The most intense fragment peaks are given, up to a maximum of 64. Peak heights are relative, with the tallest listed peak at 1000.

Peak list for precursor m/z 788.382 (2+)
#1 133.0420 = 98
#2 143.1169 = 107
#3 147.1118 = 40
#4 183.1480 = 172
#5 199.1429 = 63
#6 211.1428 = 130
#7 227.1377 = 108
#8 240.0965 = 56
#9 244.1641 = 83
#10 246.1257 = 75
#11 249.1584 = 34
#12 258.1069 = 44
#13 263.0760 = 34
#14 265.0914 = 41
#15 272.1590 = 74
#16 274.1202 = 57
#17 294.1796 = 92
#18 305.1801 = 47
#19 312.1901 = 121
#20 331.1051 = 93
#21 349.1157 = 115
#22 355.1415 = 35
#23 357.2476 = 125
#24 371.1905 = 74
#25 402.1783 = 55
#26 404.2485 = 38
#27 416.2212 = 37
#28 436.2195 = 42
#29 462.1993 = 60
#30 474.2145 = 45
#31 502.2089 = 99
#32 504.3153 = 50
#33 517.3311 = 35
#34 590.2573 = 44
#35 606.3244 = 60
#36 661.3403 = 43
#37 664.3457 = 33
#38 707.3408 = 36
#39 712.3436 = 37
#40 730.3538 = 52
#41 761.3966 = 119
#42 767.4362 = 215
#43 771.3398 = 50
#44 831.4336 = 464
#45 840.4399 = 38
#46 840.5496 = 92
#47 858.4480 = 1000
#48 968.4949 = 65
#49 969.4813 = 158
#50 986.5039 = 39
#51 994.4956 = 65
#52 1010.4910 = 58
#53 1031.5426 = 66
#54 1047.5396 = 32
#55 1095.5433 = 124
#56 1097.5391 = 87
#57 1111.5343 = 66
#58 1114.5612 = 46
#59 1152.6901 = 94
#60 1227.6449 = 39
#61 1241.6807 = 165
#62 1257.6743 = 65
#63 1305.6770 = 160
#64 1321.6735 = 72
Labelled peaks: 858.45 = y7; 969.48 = y8-NH3; 357.25 = y3; 761.40 = y6; 349.12 = b3; 502.21 = PPC[+57.0215]F internal; 133.04 = imm C(cam); 331.11 = b3-H2O; 1097.54 = y9-NH3; 462.20 = b4; 402.18 = C[+57.0215]LQ internal; 504.32 = y4; 1114.56 = y9; 590.26 = b5; 147.11 = y1; 1227.64 = y10; 986.50 = y8; 712.34 = PPC[+57.0215]FPL internal; 355.14 = PPC[+57.0215] internal; 664.35 = y5
Matches: {"TSC[+57.0215]LQQPPC[+57.0215]FPLK": "99%"}
Cleavages seen: 9 of 12
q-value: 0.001
Protein's organism: Mus musculus
Neutral mass: 1574.749 Da
Cleavage: one end was not made by the enzyme

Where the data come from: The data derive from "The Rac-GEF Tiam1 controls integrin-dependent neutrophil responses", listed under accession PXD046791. The sample is from Mus musculus. Conditions of this sample: material: neutrophils; treatment: fMLP; bait GST-Rac1-G15A; extract: GST-Rac1-G15A pull-down, high-pH reversed-phase fractions. enzyme=trypsin. Instrument and fragmentation method: Orbitrap Fusion Lumos, HCD.